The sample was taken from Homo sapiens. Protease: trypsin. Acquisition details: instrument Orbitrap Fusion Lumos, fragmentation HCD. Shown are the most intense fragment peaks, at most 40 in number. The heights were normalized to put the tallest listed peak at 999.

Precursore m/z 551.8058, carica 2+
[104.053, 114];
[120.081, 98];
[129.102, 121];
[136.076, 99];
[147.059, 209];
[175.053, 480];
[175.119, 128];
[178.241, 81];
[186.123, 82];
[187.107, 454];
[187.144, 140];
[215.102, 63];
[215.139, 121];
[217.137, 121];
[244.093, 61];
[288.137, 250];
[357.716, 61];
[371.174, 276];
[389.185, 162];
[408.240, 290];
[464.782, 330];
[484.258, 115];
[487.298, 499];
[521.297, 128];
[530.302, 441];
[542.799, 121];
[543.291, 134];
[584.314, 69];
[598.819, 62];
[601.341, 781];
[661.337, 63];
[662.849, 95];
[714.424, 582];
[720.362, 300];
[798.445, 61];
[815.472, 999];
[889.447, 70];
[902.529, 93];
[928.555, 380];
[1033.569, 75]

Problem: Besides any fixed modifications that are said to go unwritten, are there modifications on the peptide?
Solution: Yes. To report: carbamylation on the N-terminus.

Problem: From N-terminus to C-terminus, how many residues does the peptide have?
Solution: 9 residues long.

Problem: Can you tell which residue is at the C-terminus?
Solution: The residue is arginine (R).

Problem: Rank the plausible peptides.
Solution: [+43.0058]-MLTINPSKR (confidence 90%)

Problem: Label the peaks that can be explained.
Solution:
y1 175.119
y4 487.298
y5 601.341
y6 714.424
y6++ 357.716
y7 815.472
y7++ 408.240
y8 928.555
y8++ 464.782
b1 175.053
b2 288.137
b3 389.185
y5-NH3 584.314
y7-NH3 798.445
b3-H2O 371.174
b4-H2O 484.258
a1 147.059
parent-H2O++ 542.799
parent-NH3++ 543.291
int. LT-CO 187.144
int. LT 215.139
imm(M) 104.053